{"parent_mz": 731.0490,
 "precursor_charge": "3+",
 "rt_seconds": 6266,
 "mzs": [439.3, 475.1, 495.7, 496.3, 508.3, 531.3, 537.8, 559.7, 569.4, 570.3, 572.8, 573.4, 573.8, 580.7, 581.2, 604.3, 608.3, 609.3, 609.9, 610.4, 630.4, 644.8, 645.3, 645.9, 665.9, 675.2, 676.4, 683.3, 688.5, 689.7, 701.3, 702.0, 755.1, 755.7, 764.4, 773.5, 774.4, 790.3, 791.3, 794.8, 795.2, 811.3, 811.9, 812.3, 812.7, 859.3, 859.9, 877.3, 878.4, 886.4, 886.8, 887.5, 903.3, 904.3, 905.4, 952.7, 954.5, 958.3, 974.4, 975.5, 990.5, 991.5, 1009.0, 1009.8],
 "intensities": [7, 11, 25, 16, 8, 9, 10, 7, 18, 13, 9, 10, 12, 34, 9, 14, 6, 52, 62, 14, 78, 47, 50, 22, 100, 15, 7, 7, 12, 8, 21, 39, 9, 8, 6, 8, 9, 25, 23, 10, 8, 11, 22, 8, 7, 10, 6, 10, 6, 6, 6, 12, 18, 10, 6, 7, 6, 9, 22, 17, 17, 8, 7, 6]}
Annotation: 475.1 (y4) | 675.2 (y6) | 790.3 (y7) | 903.3 (y8) | 974.4 (y9) | 764.4 (b4) | 877.3 (b5) | 990.5 (b6) | 609.3 (b8²⁺) | 645.3 (b9²⁺) | 701.3 (b10²⁺) | 1009.0 (b16²⁺) | 886.4 (y8-NH3) | 604.3 (y5 or b3) | 794.8 (y14²⁺ or b12²⁺) | 859.3 (b5-H2O or b13²⁺) | 878.4 (b5+i) | 904.3 (y8+i) | 975.5 (y9+i) | 991.5 (b6+i)
Match: (tmtpro)-ELGC(cam)LIQVALDAEENGR
Confidence: 90%
Mods: a TMTpro tag on the N-terminus and carbamidomethylation on C4
Chemical formula: C86[13C]7H156N24[15N]2O32S
Intensity explained: 31%
Backbone bonds with an ion: 9 of 16
Residues the ladder does not order: E1-C4, Q7-V8, A12-E13, E14-G16

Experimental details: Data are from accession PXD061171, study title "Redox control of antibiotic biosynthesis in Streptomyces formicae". Organism: Streptomyces formicae. Experimental condition: material: whole-cell biomass; medium: SFM agar; time: 5 days growth. Protease for the digest: trypsin. These are CID spectra acquired on Orbitrap Eclipse. The fragment scans are low resolution (about ±0.5 m/z).